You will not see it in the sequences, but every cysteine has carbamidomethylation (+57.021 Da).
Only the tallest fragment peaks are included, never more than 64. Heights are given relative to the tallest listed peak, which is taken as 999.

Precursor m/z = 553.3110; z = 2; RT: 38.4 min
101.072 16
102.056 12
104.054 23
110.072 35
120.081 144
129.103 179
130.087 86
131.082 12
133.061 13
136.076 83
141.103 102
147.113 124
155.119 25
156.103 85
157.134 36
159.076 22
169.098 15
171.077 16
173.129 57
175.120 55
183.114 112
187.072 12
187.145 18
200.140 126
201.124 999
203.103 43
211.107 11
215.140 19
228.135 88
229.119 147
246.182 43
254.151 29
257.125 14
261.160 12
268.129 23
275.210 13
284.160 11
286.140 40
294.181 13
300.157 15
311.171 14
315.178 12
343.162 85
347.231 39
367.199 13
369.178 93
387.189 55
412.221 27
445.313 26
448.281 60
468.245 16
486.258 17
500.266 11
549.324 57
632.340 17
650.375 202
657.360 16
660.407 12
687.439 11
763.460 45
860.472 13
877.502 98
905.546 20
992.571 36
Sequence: DINITTTTVK, probability 0.99
Elemental formula: C47H84N12O18; Matched intensity: 63%; Cleavages seen: 8 of 9; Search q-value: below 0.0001; Observed mass: 1104.607 Da; Order not shown by the fragments: D1-I2
Labelled peaks:
| m/z | ion |
|---|---|
| 201.124 | a2 |
| 650.375 | y6 |
| 129.103 | y1-H2O |
| 229.119 | b2 |
| 200.140 | internal-IN-CO |
| 147.113 | y1 |
| 877.502 | y8 |
| 228.135 | internal-IN |
| 130.087 | y1-NH3 |
| 343.162 | b3 |
| 448.281 | y4 |
| 549.324 | y5 |
| 763.460 | y7 |
| 246.182 | y2 |
| 203.103 | internal-TT |
| 347.231 | y3 |
| 215.140 | internal-IT |
| 187.145 | internal-IT-CO |
| 860.472 | y8-NH3 |
| 211.107 | b2-H2O |

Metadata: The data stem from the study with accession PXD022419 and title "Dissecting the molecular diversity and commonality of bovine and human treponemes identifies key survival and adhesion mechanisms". Sample conditions: material: cell pellet. Digest: trypsin. Spectra from Q Exactive.